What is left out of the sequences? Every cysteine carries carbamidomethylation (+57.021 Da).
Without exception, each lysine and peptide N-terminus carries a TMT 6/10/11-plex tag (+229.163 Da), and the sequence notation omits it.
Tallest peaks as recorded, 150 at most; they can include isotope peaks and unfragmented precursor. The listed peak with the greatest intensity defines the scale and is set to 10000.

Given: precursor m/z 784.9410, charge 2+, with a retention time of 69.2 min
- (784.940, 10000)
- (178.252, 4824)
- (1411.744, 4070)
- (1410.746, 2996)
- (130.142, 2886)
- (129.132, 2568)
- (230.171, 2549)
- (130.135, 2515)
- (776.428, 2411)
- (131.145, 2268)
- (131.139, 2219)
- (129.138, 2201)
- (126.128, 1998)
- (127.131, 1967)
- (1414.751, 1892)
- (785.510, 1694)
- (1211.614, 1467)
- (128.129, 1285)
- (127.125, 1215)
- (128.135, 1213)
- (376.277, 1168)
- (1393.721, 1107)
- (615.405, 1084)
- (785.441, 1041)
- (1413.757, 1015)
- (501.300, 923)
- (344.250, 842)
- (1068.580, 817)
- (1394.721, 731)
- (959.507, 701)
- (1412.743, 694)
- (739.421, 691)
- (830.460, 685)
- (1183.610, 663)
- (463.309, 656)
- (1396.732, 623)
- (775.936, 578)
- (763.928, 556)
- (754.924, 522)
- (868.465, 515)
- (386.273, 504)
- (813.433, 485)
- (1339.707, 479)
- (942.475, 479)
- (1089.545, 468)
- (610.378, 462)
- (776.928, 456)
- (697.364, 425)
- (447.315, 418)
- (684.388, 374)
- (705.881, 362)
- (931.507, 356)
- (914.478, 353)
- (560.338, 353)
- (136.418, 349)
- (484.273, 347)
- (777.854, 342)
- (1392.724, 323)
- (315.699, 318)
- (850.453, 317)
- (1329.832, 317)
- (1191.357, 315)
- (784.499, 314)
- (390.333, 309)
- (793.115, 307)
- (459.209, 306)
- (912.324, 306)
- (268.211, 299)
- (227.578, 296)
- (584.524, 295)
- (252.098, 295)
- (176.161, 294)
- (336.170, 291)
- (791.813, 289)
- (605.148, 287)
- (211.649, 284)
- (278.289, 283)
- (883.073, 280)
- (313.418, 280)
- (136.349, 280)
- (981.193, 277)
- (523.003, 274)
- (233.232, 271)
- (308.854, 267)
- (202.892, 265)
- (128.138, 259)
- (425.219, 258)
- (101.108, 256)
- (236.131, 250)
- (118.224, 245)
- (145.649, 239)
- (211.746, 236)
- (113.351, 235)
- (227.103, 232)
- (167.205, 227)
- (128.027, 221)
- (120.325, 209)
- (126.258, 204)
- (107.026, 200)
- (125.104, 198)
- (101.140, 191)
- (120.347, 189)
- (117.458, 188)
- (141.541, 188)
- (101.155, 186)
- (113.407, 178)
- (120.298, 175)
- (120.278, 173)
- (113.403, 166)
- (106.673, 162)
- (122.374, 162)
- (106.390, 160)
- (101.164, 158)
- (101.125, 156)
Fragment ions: tag reporter 126.128; tag reporter 127.125; tag reporter 127.131; tag reporter 128.129; tag reporter 128.135; tag reporter 128.138; tag reporter 129.132; tag reporter 129.138; tag reporter 130.135; tag reporter 130.142; tag reporter 131.139; tag reporter 131.145; cleaved tag 230.171; y1 376.277; b1 386.273; internal-SIEE 459.209; y2 463.309; b2-NH3 484.273; b2 501.300; a3 560.338; y3 610.378; b4-NH3 684.388; y4 739.421; p-H2O++ 775.936; p-NH3++ 776.428; p-NH3++ isotope 776.928; p++ 784.940; p++ isotope 785.441; b5-NH3 813.433; b5 830.460; y5-H2O 850.453; y5 868.465; a6 931.507; b6-NH3 942.475; b6 959.507; y7 1068.580; b7-NH3 1089.545; y8 1183.610
Ranking:
  RDSIEEFSK (high, 99%)
Elemental formula: C63[13C]8H115N15[15N]2O22 | Calculated mass: 1567.8612 Da | Precursor mass error: +4.0 ppm | Explained intensity: 56% | Backbone bonds with an ion: 7 of 8 | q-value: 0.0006 | Protein match: GatB/YqeY domain-containing protein (Dhaf_4291, B8FUM6) | Residues: 63-71 | Order not shown by the fragments: S3-I4

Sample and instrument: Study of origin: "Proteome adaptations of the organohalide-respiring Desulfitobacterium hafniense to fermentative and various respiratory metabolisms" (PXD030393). Species: Desulfitobacterium hafniense DCB-2. Recorded for this sample: strain: DCB-2; material: cells; extract: OFF-Gel peptide fraction; fraction: 03. Proteins were cut into peptides with trypsin. The instrument in this experiment was Orbitrap Fusion Lumos; ions were fragmented by HCD.